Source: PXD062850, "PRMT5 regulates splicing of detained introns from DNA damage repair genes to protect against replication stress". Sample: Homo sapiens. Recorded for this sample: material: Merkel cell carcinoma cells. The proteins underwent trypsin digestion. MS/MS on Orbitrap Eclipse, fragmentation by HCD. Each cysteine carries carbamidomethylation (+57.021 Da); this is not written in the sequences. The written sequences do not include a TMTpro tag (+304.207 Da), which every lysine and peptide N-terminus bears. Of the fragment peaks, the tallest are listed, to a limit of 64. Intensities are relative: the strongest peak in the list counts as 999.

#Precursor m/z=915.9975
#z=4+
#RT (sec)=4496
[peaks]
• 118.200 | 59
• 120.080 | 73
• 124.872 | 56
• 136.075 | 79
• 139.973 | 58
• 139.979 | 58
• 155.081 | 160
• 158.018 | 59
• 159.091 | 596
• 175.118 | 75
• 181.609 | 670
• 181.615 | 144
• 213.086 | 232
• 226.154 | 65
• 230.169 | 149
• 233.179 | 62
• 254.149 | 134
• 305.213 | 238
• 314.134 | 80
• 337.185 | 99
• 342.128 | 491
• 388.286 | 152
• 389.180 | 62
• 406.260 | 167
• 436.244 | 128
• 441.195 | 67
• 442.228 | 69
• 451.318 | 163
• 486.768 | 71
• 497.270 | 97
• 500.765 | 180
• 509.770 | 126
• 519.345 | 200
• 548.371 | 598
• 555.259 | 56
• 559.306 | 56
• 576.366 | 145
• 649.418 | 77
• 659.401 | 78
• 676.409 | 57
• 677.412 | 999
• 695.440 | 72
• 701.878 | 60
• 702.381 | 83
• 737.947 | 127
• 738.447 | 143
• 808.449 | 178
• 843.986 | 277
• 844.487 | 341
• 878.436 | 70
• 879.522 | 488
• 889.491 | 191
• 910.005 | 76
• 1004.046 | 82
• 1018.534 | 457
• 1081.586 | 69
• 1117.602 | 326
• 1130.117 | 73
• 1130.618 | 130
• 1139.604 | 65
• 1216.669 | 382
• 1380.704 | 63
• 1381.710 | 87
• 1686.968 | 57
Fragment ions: 451.318 = y1 +K, 548.371 = y2 +P, 695.440 = y3 +F, 879.522 = y5 +PS, 737.947 = y7 2+ +YK, 1686.968 = y9 +PD, 843.986 = y9 2+, 1081.586 = y14 2+, 1130.117 = y15 2+ +P, 406.260 = b1 +T, 519.345 = b2 +L, 576.366 = b3 +G, 677.412 = b4 +T, 889.491 = b6 +PD, 1018.534 = b7 +E, 1117.602 = b8 +V, 1216.669 = b9 +V, 659.401 = b4-H2O, 649.418 = a4, 155.081 = internal PG, 213.086 = internal PD, 254.149 = internal PGV, 314.134 = internal TPD, 342.128 = internal PDE, 441.195 = internal PDEV, 442.228 = internal PGVTS, 808.449 = internal PDYK, 120.080 = F immonium, 136.075 = Y immonium, 159.091 = W immonium, 305.213 = tag ion, 738.447 = y7 2+ isotope, 844.487 = y9 2+ isotope, 1130.618 = y15 2+ isotope
Candidate sequences:
- TLGTPDEVVWPGVTSMPDYKPSFPK - 0.99
Modifications: only the fixed ones | Precursor mass error: -3.3 ppm | Source protein: Cyclin-dependent kinase 2 (CDK2, P24941) | Position in protein: 218-242 | Species: Homo sapiens | Observed mass: 3659.961 Da | Residues the ladder does not order: P5-D6, G12-M16, P17-D18, Y19-K20, P21-S22